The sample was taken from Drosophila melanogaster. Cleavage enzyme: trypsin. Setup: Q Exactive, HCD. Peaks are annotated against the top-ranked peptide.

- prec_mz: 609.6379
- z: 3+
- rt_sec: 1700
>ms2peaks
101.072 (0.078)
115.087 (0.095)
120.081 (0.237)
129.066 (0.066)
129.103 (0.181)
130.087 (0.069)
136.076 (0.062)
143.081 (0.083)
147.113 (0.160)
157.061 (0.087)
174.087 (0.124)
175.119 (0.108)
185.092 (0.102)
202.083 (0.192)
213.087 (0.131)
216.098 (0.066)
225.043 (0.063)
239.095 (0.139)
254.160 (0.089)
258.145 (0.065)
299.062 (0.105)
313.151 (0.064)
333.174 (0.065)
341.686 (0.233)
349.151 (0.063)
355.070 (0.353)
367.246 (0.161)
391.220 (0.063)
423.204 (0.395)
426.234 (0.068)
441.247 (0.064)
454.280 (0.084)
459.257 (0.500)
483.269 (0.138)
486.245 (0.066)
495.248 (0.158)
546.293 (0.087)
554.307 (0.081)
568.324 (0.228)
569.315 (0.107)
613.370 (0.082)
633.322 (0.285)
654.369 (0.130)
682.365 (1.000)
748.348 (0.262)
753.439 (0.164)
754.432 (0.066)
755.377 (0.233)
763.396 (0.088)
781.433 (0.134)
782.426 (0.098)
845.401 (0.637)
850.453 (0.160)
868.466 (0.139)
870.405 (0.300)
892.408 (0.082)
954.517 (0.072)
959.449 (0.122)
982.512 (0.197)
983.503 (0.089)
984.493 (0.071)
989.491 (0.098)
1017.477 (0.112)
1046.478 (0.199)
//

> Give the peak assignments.
101.07 imm. Q, 129.10 y1-H2O, 130.09 y1-NH3, 147.11 y1, 174.09 SN-CO internal, 175.12 b3-H2O^2, 185.09 SP internal, 202.08 SN internal, 213.09 PD internal, 216.10 SQ internal, 254.16 b2, 258.15 y2-NH3, 313.15 PSQ internal, 333.17 b6-NH3^2, 341.69 b6^2, 367.25 b3, 391.22 b7^2, 423.20 y8^2, 441.25 y4-H2O, 454.28 b4, 459.26 y4, 546.29 y5, 568.32 b5, 633.32 y6, 654.37 a6, 682.37 b6, 748.35 y7, 753.44 a7, 781.43 b7, 845.40 y8, 850.45 b8-H2O, 868.47 b8, 954.52 a9, 959.45 y9, 982.51 b9, 1046.48 y10

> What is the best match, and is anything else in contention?
RPLSNNVSNPDSSPSQK
Match probability: 0.99

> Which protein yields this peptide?
Polynucleotide 5'-hydroxyl-kinase NOL9 (CG8414, A1ZA92), residues 80 to 96.

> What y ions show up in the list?
y1, y4, y5, y6, y7, y8, y9 and y10.

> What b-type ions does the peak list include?
b2, b3, b4, b5, b6, b7, b8 and b9.

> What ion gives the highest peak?
At m/z 682.365: b6, corresponding to the first 6 residues (RPLSNN), charge 1+.